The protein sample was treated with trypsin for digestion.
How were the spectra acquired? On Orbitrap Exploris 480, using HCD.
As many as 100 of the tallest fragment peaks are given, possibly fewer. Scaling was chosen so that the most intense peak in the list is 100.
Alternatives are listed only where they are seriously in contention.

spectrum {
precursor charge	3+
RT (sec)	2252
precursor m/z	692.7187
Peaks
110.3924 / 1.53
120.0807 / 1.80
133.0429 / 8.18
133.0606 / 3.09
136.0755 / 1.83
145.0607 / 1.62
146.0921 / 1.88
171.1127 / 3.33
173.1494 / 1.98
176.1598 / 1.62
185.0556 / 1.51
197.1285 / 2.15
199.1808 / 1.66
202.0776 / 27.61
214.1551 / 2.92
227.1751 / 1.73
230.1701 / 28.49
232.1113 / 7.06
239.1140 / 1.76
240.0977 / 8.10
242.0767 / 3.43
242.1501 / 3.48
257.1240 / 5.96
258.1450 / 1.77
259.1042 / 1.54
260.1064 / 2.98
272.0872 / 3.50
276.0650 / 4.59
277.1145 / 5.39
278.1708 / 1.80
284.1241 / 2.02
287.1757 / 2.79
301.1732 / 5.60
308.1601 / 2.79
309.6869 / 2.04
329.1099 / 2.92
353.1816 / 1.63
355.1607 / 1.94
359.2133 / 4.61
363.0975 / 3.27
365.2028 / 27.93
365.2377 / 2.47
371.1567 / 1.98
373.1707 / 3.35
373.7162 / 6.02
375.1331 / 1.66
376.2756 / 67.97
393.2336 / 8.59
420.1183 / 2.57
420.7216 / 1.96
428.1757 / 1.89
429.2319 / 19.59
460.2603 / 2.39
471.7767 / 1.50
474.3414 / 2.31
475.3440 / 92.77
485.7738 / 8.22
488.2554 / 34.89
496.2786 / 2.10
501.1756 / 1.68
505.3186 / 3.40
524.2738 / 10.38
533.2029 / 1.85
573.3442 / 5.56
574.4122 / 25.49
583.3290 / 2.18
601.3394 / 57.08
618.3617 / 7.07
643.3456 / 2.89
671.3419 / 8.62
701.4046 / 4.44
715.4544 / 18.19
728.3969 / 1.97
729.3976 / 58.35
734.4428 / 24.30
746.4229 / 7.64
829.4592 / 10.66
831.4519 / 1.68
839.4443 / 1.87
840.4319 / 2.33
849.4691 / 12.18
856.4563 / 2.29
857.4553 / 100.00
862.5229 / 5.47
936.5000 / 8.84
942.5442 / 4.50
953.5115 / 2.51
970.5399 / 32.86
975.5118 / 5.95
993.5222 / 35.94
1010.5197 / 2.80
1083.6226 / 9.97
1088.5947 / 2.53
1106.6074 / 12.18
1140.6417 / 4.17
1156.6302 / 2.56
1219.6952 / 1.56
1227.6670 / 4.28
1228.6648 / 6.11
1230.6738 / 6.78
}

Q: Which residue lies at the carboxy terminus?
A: Lysine, i.e. K.

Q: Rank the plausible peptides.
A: (tmt)-EEIQQILGSDC(cam)VVK(tmt)
Probability: 99%

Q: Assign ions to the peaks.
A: 133.0429 immonium C(cam) | 145.0607 internal GS | 171.1127 internal LG | 199.1808 internal IL-CO | 214.1551 internal IQ-CO | 227.1751 internal IL | 230.1701 whole tag | 232.1113 internal C(cam)V-CO | 242.1501 internal IQ | 257.1240 internal QQ | 258.1450 internal LGS | 260.1064 internal C(cam)V | 276.0650 internal DC(cam) | 359.2133 b1+ | 363.0975 internal SDC(cam) | 373.1707 internal LGSD | 375.1331 internal DC(cam)V | 376.2756 y1+ | 420.1183 internal GSDC(cam) | 460.2603 a2+ | 475.3440 y2+ | 488.2554 b2+ | 573.3442 a3+ | 574.4122 y3+ | 583.3290 b3-H2O+ | 601.3394 b3+ | 701.4046 a4+ | 729.3976 b4+ | 734.4428 y4+ | 829.4592 a5+ | 831.4519 y5-H2O+ | 839.4443 b5-H2O+ | 840.4319 b5-NH3+ | 849.4691 y5+ | 857.4553 b5+ | 936.5000 y6+ | 942.5442 a6+ | 953.5115 b6-NH3+ | 970.5399 b6+ | 975.5118 y7-H2O+ | 993.5222 y7+ | 1083.6226 b7+ | 1088.5947 y8-H2O+ | 1106.6074 y8+ | 1140.6417 b8+ | 1219.6952 y9+ | 1227.6670 b9+ | 1228.6648 b9+ isotope
Likely co-fragmented peptide: (tmt)-YMFPLEK(tmt) [z=2] - 505.3186 y2+ | 524.2738 b2+ | 671.3419 b3+ | 715.4544 y4+ | 862.5229 y5+ | 1010.5197 b6+